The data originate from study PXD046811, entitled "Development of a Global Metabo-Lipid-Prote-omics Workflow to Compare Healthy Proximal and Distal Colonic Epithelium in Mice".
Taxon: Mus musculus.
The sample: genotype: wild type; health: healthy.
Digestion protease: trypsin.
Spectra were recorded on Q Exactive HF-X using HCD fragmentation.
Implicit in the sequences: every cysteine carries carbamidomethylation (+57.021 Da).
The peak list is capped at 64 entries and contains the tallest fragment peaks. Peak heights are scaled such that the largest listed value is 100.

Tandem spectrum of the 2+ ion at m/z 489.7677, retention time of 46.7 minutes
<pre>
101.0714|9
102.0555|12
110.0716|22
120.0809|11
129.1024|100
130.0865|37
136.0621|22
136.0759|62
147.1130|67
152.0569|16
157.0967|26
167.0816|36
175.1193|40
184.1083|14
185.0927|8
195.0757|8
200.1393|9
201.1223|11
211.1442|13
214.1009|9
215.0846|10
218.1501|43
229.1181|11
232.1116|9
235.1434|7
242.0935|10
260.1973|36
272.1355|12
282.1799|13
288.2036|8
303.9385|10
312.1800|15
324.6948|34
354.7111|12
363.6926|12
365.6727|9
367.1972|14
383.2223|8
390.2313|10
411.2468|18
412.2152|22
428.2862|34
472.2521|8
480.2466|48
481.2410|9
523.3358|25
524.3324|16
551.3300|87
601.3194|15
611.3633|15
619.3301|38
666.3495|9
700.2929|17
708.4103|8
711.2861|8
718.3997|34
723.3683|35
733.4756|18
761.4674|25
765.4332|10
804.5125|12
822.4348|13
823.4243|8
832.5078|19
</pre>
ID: GVVGAEVYGK
Certainty: 0.99
Modified residues: none; Formula: C44H71N11O14; Monoisotopic mass: 977.5182 Da; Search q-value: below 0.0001
Fragment annotation: 102.0555 is immonium E; 129.1024 is a2; 130.0865 is y1-NH3; 136.0759 is immonium Y; 147.1130 is y1; 157.0967 is b2; 367.1972 is y3; 666.3495 is y6; 723.3683 is y7; 822.4348 is y8